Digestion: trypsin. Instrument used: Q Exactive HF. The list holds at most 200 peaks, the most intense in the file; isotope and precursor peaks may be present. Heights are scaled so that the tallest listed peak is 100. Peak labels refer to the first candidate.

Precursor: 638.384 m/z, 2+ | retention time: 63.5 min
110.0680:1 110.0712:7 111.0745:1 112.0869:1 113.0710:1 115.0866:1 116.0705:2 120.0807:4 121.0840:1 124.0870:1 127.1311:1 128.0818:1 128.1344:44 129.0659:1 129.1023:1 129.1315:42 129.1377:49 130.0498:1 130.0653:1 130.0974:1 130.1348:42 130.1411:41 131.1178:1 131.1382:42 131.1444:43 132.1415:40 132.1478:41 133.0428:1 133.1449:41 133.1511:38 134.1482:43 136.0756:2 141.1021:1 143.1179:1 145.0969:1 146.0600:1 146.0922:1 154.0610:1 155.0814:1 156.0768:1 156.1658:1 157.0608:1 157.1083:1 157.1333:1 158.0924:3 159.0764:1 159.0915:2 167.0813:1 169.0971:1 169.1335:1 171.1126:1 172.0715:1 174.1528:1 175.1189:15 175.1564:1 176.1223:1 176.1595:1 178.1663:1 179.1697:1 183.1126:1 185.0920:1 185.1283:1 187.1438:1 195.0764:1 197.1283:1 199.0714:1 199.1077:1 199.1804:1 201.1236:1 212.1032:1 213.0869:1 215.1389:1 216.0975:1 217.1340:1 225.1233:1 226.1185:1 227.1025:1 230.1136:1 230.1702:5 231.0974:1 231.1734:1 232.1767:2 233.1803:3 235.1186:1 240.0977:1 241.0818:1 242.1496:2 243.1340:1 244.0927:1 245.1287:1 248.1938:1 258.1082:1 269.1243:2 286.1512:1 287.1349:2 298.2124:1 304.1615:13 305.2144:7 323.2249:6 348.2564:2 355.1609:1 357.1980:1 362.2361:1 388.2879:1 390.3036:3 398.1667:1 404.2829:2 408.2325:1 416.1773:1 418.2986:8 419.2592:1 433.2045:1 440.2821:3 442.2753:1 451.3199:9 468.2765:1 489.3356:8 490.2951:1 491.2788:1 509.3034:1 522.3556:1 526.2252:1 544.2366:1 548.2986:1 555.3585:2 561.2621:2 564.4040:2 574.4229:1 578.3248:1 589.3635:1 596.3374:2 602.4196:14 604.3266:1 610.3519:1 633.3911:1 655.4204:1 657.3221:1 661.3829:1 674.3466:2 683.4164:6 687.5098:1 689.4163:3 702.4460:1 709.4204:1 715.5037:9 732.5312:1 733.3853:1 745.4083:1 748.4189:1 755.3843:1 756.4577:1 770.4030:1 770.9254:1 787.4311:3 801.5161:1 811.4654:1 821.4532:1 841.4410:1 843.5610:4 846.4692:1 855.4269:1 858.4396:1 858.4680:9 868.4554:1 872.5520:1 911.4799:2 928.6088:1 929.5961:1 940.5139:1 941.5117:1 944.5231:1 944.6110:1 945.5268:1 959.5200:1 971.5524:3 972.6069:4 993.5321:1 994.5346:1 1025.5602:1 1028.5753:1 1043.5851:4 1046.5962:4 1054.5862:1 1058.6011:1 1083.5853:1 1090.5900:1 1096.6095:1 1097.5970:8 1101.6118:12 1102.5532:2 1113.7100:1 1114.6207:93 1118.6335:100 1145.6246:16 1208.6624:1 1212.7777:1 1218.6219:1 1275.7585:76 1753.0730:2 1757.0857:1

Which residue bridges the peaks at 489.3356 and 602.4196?
With a residue mass of 113.0841, leucine or isoleucine (L/I) matches the gap of 113.0840.

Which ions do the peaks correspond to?
112.09,R-NH3 immonium
127.13,tag reporter
128.13,tag reporter
129.13,tag reporter
129.14,tag reporter
130.13,tag reporter
130.14,tag reporter
131.14,tag reporter
131.14,tag reporter
132.14,tag reporter
132.15,tag reporter
133.14,tag reporter
133.15,tag reporter
134.15,tag reporter
157.11,y1-H2O
158.09,y1-NH3
175.12,y1
176.12,y1 M+1
286.15,y2-H2O
287.13,y2-NH3
304.16,y2
305.21,whole tag
390.30,a1
416.18,y3-NH3
418.30,b1
433.20,y3
489.34,b2
544.24,y4-NH3
561.26,y4
574.42,a3
602.42,b3
657.32,y5-NH3
674.35,y5
687.51,a4
715.50,b4
770.40,y6-NH3
787.43,y6
841.44,y7-NH3
843.56,b5
858.47,y7
944.61,a6
972.61,b6
1275.76,prec

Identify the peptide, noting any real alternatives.
[+304.2071]-LALLQEER, 0.99

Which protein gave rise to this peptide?
Golgin B1 (Golgb1, G3V6A8), residues 1519 to 1526.

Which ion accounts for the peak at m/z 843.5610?
m/z 843.5610 corresponds to b5, i.e. the first 5 residues (LALLQ), charge 1+.

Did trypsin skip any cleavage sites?
No.

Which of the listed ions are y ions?
y1, y2, y3, y4, y5, y6 and y7.